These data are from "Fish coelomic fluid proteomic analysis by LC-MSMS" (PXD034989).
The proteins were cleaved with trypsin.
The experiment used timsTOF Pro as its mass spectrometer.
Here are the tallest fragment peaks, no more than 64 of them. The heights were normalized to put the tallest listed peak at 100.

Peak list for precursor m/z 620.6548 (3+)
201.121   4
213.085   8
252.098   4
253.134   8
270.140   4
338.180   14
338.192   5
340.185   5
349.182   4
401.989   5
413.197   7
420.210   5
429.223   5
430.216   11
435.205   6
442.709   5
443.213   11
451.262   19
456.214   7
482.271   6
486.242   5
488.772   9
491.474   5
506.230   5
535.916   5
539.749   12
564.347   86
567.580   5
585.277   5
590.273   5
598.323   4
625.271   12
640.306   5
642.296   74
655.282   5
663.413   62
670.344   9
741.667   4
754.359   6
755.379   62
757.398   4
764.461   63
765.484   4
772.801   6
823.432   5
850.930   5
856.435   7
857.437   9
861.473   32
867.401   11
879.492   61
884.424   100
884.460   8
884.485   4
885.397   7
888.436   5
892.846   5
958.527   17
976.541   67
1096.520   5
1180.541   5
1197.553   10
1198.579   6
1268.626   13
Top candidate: WSRPDLEPDTVLLYR, 0.99
Mods: none | Chemical formula: C85H130N22O25 | Calculated monoisotopic mass: 1858.9577 Da | Error: -8.2 ppm | Matched intensity: 79% | Observed mass: 1858.943 Da | Order not fixed by the main ion series: W1-R3, P4-D5, Y14-R15
Ion assignments:
* 201.121 = int. TV
* 213.085 = int. PD
* 338.180 = y2
* 340.185 = int. LEP
* 413.197 = b3-NH3
* 430.216 = b3
* 442.709 = b7++
* 451.262 = y3
* 456.214 = int. SRPD
* 482.271 = int. RPDL
* 488.772 = y8++
* 539.749 = b9-H2O++
* 564.347 = y4
* 590.273 = b10-H2O++
* 625.271 = b5-NH3
* 640.306 = b11-NH3++
* 642.296 = b5
* 663.413 = y5
* 755.379 = b6
* 764.461 = y6
* 861.473 = y7-H2O
* 867.401 = b7-NH3
* 879.492 = y7
* 884.424 = b7
* 958.527 = y8-H2O
* 976.541 = y8
* 1180.541 = b10-NH3
* 1197.553 = b10